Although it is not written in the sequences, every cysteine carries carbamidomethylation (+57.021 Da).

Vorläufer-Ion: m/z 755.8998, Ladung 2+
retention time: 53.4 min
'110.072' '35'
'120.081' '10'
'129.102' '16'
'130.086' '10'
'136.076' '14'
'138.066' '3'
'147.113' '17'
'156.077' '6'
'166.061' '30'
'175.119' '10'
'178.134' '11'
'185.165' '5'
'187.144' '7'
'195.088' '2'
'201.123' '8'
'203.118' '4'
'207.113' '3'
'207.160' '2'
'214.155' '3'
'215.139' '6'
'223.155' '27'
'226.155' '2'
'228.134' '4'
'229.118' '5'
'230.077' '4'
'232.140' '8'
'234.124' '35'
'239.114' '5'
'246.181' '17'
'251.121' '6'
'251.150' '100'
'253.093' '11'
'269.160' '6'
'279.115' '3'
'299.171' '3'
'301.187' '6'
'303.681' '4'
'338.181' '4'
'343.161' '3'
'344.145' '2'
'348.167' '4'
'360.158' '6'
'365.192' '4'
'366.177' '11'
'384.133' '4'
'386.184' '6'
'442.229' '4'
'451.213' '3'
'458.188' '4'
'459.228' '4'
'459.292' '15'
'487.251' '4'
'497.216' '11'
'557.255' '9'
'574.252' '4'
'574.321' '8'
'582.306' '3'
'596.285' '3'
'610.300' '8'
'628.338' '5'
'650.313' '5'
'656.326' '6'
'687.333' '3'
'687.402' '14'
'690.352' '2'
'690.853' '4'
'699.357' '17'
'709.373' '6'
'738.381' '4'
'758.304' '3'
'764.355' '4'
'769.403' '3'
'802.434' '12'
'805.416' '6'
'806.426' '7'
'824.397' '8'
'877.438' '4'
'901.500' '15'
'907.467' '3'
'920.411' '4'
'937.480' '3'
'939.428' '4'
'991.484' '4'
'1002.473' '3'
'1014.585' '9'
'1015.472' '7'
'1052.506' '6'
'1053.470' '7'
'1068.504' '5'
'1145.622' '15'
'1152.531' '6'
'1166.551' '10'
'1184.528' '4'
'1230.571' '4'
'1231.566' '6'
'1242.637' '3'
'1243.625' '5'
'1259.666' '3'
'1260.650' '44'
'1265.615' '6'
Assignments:
147.113,y1 +K
246.181,y2 +V
459.292,y4 +NV
574.321,y5 +D
687.402,y6 +L
802.434,y7 +D
901.500,y8 +V
1014.585,y9 +I
1145.622,y10 +M
1260.650,y11 +N[Deamidated]
699.357,y12 2+ +H
251.150,b2 +LH
366.177,b3 +N[Deamidated]
497.216,b4 +M
610.300,b5 +I
709.373,b6 +V
824.397,b7 +D
937.480,b8 +L
1052.506,b9 +D
1166.551,b10 +N
1265.615,b11 +V
129.102,y1-H2O
130.086,y1-NH3
1242.637,y11-H2O
1243.625,y11-NH3
690.352,y12-H2O 2+
348.167,b3-H2O
223.155,a2
338.181,a3
582.306,a5
201.123,internal-DL-CO
229.118,internal-DL
230.077,internal-DN
253.093,internal-HN[Deamidated]
343.161,internal-LDN
344.145,internal-DLD
360.158,internal-N[Deamidated]MI
384.133,internal-HN[Deamidated]M
442.229,internal-LDNV
458.188,internal-DLDN
459.228,internal-N[Deamidated]MIV
110.072,immonium H
Best match: LHN[Deamidated]MIVDLDNVVK
How sure: 0.99
PTMs: deamidation on N3
Chemical formula: C66H111N17O21S
Theoretical neutral mass: 1509.7861 Da
Precursor mass error: -0.7 ppm
Share of listed intensity explained: 60%
Backbone bonds with an ion: 12 of 12
Protein: MICOS complex subunit MIC60 (IMMT, Q16891)

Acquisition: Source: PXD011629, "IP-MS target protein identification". Conditions of this sample: material: SDS-PAGE gel band of immunoprecipitate; treatment: immunoprecipitation with monoclonal antibody; extract: antibody pull-down, in-gel digest. Cleavage enzyme: trypsin. Ion dissociation was performed by HCD.